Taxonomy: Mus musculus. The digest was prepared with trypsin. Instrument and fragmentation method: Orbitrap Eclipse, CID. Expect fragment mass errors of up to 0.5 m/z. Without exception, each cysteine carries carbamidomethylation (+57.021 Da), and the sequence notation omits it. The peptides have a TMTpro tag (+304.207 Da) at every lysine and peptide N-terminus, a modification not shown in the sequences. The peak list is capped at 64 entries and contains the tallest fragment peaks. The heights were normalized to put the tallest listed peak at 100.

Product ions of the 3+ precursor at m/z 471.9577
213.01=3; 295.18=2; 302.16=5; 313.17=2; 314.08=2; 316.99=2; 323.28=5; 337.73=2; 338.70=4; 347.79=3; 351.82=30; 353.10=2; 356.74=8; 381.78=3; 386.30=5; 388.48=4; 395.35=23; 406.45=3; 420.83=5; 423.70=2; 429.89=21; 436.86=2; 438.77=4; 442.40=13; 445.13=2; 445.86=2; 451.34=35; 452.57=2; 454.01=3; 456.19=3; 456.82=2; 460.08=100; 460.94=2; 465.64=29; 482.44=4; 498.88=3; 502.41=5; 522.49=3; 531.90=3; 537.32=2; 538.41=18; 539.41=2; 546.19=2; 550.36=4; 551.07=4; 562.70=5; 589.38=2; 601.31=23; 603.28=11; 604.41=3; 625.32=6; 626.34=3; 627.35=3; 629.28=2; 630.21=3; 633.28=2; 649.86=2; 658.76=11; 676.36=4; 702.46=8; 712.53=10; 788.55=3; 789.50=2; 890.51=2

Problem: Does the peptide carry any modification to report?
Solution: The answer is no.

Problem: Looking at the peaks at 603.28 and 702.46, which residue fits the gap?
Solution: The residue mass of valine (V) is 99.07, which matches the gap of 99.18.

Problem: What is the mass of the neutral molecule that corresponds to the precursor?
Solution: It is 1412.851 Da, since (m/z − 1.00728) × 3 gives that value.

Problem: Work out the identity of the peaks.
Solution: 451.34 y1+; 351.82 b4++; 395.35 b5++; 429.89 b6-H2O++; 538.41 y2+; 603.28 b3+; 712.53 y4+; 702.46 b4+; 356.74 y4++; 625.32 y3+; 406.45 y5++; 604.41 b3+ isotope; 626.34 y3+ isotope; 539.41 y2+ isotope

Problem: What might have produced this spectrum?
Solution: VQAVSSSK, probability 98%